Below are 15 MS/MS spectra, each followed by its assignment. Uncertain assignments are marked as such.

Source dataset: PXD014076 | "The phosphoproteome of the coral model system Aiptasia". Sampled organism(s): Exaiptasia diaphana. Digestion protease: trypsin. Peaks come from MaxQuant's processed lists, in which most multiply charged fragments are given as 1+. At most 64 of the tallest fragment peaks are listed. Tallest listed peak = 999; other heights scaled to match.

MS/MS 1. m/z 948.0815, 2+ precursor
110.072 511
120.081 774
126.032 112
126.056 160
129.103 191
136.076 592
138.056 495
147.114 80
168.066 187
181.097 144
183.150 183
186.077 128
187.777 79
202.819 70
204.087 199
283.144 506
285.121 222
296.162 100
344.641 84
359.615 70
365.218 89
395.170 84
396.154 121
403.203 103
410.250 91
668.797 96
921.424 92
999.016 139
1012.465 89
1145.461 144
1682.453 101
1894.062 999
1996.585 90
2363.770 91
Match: none found

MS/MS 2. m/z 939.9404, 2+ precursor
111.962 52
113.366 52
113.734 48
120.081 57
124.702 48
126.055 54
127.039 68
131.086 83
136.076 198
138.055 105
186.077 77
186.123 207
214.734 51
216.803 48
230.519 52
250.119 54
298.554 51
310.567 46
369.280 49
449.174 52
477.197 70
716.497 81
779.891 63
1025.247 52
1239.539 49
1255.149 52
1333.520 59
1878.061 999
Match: unassigned

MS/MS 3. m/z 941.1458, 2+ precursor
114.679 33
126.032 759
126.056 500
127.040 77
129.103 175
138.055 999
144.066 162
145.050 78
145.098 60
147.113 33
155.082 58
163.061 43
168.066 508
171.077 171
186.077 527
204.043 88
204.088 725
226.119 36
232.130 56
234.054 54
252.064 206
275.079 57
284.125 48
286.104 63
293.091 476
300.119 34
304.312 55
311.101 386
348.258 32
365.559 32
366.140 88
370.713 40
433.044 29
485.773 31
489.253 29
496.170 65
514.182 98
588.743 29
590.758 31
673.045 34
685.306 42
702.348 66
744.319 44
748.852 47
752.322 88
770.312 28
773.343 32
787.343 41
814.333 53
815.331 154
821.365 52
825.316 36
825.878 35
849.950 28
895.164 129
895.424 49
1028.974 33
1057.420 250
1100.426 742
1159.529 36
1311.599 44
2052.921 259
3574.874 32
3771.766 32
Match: unidentified

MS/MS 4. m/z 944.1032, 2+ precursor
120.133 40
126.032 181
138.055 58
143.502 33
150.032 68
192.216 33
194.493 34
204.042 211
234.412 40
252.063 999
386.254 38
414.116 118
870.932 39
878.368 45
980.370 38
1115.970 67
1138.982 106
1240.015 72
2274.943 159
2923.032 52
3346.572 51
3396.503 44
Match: not identified

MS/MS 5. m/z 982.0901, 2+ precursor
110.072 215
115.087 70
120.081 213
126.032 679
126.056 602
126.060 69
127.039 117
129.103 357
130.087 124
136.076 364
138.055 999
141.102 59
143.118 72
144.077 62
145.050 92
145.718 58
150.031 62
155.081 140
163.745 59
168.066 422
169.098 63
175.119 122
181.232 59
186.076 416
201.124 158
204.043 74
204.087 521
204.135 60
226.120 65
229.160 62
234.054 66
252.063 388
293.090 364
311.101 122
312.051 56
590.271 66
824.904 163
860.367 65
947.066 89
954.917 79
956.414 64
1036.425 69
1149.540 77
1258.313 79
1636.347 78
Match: none found

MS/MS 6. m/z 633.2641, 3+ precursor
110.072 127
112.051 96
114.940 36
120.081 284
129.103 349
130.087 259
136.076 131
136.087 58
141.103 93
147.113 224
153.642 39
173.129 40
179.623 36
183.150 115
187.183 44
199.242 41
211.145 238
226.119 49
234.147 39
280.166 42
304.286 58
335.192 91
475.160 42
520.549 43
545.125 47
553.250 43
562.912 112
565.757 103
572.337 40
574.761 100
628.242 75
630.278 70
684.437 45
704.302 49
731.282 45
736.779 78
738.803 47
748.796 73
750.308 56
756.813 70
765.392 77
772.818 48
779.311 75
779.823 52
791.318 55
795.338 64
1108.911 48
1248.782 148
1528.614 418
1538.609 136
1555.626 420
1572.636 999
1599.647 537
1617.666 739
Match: unassigned

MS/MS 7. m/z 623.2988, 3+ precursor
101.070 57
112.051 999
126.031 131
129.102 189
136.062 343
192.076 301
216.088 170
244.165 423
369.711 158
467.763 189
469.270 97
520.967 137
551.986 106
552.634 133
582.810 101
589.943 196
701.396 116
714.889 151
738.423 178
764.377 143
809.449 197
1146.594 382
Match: NS[+79.9663]RVNS[+79.9663]LKAPPNSVPK
Probability: 90%
Not ruled out: n/a
Mods: phosphorylation on S2 and phosphorylation on S6
Precursor mass error: -0.5 ppm
Cleavages seen: 4 of 15
Stretches of unproven order: N1-L7, P10-V14, P15-K16
Marked peaks: [(244.165, "y2"), (738.423, "y7"), (369.711, "y7++"), (809.449, "y8"), (469.270, "y9++"), (129.102, "y1-H2O")]

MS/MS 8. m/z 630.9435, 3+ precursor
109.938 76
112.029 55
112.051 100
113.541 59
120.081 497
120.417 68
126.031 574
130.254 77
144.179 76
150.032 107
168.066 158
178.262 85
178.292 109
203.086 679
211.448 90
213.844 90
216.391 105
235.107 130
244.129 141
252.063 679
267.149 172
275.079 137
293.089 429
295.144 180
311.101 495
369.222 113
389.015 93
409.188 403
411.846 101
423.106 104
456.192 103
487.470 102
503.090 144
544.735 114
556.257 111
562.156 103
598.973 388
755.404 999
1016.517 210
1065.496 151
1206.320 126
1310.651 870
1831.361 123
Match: MATTESKKES[+79.9663]EGEVER
Probability: 40%
Not ruled out: VEGGFEHNM[+15.9949]GSPGILEDS (10%); MATTES[+79.9663]KKESEGEVER (10%); MATT[+79.9663]ESKKESEGEVER (5%)
Marked peaks (first sequence): [(295.144, "y5++"), (203.086, "b2")]

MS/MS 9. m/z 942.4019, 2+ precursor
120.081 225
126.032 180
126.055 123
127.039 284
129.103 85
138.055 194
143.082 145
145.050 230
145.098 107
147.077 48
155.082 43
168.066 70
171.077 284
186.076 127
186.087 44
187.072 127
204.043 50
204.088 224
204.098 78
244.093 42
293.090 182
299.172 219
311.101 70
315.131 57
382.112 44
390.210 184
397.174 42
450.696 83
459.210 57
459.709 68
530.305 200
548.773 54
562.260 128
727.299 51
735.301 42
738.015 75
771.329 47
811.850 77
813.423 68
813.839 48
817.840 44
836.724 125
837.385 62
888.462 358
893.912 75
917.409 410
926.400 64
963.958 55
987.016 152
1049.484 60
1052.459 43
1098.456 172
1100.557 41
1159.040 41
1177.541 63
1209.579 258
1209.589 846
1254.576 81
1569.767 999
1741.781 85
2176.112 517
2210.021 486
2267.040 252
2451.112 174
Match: T[+79.9663]SQSSRPYGAYGSADTR
Probability: 30%
Not ruled out: n/a
Marked peaks: [(727.299, "b6"), (171.077, "b2-H3PO4"), (1098.456, "b10-NH3")]

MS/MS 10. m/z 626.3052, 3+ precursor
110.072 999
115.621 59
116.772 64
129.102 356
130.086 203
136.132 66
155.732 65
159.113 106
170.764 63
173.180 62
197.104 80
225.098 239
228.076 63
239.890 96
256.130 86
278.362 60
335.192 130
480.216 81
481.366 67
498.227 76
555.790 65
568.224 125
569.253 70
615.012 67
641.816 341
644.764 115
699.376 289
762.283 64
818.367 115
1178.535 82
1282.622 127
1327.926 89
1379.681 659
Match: SSVSHPPDEEIHVQSTK
Probability: 90%
Not ruled out: n/a
Mods: none
Precursor mass error: -1.3 ppm
Cleavages seen: 4 of 16
Source protein: Tight junction protein ZO-1-like (A0A913X555)
Stretches of unproven order: S1-H5, P7-I11, H12-Q14, S15-K17
Marked peaks: [(335.192, "y3"), (699.376, "y6"), (1282.622, "y11"), (641.816, "y11++"), (1379.681, "y12"), (498.227, "b5"), (1178.535, "b11"), (129.102, "y1-H2O"), (130.086, "y1-NH3"), (256.130, "b3-H2O"), (480.216, "b5-H2O"), (197.104, "internal SH-CO"), (225.098, "internal SH"), (568.224, "internal PPDEE"), (110.072, "immonium H")]

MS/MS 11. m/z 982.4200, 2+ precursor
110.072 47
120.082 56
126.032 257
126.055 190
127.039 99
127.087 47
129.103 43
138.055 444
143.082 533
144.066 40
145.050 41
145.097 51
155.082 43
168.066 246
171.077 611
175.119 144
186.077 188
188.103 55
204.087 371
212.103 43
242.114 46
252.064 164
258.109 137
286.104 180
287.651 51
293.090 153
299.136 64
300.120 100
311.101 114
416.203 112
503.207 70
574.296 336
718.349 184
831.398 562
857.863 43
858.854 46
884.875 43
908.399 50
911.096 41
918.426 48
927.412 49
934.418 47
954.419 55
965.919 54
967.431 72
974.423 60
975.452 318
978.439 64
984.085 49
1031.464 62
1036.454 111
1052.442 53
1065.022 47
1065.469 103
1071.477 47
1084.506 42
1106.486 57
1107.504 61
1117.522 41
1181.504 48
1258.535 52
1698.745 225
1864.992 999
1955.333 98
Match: [+42.0106]-QQEENNGFGPFY[+79.9663]KQR
Probability: 80%
Not ruled out: n/a
Marked peaks: [(175.119, "y1"), (918.426, "y6"), (975.452, "y7"), (171.077, "b1"), (299.136, "b2"), (143.082, "a1"), (120.082, "immonium F")]

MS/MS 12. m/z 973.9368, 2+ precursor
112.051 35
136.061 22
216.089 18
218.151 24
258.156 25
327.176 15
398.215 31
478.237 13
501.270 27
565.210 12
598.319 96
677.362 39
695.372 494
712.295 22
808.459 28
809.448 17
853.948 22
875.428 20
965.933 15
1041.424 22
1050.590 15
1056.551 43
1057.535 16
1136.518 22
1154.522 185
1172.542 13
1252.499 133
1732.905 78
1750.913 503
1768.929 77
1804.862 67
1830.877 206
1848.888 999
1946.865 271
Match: RTS[+79.9663]AS[+79.9663]FSIELPPPGEAK
Probability: 75%
Not ruled out: RTS[+79.9663]ASFS[+79.9663]IELPPPGEAK (10%); RTSAS[+79.9663]FS[+79.9663]IELPPPGEAK (5%)
The doubt is over which residue is modified.
Source protein: G-protein coupled receptors family 1 profile domain-containing protein (A0A913X7H3)
Marked peaks (first sequence): [(218.151, "y2"), (501.270, "y5"), (598.319, "y6"), (695.372, "y7"), (808.459, "y8"), (1050.590, "y10"), (258.156, "b2"), (1252.499, "b10"), (677.362, "y7-H2O"), (327.176, "b3-H3PO4"), (398.215, "b4-H3PO4"), (565.210, "b5-H3PO4"), (1154.522, "b10-H3PO4"), (1946.865, "precursor"), (478.237, "internal PPPGE"), (809.448, "y8 iso1")]

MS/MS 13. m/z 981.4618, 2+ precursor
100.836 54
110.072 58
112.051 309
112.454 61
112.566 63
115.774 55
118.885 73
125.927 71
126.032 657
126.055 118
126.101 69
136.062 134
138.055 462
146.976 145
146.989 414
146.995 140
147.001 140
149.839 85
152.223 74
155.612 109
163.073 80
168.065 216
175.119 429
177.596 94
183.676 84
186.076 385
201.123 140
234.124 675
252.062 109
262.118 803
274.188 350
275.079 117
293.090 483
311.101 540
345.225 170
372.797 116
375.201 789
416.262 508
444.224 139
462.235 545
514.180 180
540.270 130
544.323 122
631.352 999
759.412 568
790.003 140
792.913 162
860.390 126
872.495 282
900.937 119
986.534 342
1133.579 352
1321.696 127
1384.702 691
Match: NFLSS[+79.9663]SLM[+15.9949]NLQSQAAVR
Probability: 40%
Not ruled out: NFLSSS[+79.9663]LM[+15.9949]NLQSQAAVR (35%); NFLS[+79.9663]SSLM[+15.9949]NLQSQAAVR (20%)
The doubt is over which residue is modified.
Source protein: Major facilitator superfamily domain-containing protein 12-like (A0A913YMJ6)
Marked peaks (first sequence): [(175.119, "y1"), (274.188, "y2"), (345.225, "y3"), (416.262, "y4"), (544.323, "y5"), (631.352, "y6"), (759.412, "y7"), (872.495, "y8"), (986.534, "y9"), (1133.579, "y10"), (262.118, "b2"), (375.201, "b3"), (462.235, "b4"), (444.224, "b4-H2O"), (234.124, "a2"), (201.123, "internal LS")]

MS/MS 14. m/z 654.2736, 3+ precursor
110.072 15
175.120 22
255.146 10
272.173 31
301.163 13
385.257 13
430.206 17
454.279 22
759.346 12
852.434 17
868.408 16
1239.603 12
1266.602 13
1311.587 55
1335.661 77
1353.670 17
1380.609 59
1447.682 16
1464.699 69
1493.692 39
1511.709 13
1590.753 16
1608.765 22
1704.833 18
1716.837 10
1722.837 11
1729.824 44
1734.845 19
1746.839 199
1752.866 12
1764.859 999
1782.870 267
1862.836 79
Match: GSREPS[+79.9663]YHGSRDS[+79.9663]LPR
Probability: 60%
Not ruled out: GSREPSYHGS[+79.9663]RDS[+79.9663]LPR (15%); GSREPS[+79.9663]YHGS[+79.9663]RDSLPR (5%)
The doubt is over which residue is modified.
Source protein: G-protein coupled receptors family 1 profile domain-containing protein (A0A913X7H3)
Marked peaks (first sequence): [(175.120, "y1"), (272.173, "y2"), (385.257, "y3"), (301.163, "b3"), (430.206, "b4"), (255.146, "y2-NH3"), (454.279, "y4-H3PO4"), (759.346, "b7-H3PO4"), (1311.587, "b12-H3PO4"), (110.072, "immonium H")]

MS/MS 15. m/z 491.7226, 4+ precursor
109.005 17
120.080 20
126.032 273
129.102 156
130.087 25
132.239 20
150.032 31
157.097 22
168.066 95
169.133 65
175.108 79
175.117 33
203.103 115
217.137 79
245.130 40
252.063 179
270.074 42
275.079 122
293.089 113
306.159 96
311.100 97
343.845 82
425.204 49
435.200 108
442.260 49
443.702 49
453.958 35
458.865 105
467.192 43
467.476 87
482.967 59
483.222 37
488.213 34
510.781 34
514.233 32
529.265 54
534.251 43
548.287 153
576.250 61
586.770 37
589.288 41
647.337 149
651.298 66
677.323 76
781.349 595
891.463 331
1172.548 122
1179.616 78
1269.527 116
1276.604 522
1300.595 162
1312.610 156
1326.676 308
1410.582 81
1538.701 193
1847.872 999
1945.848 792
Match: QAKPETRGS[+79.9663]HDEIEMR
Probability: 70%
Not ruled out: QAKPET[+79.9663]RGSHDEIEMR (30%)
The doubt is over which residue is modified.
Source protein: PLAT domain-containing protein (A0A913YSR0)
Marked peaks (first sequence): [(175.117, "y1"), (306.159, "y2"), (435.200, "y3"), (548.287, "y4"), (677.323, "y5"), (1410.582, "y11"), (1172.548, "b10"), (586.770, "b10++"), (1312.610, "y11-H3PO4"), (1538.701, "y13-H3PO4"), (1269.527, "b11-H2O")]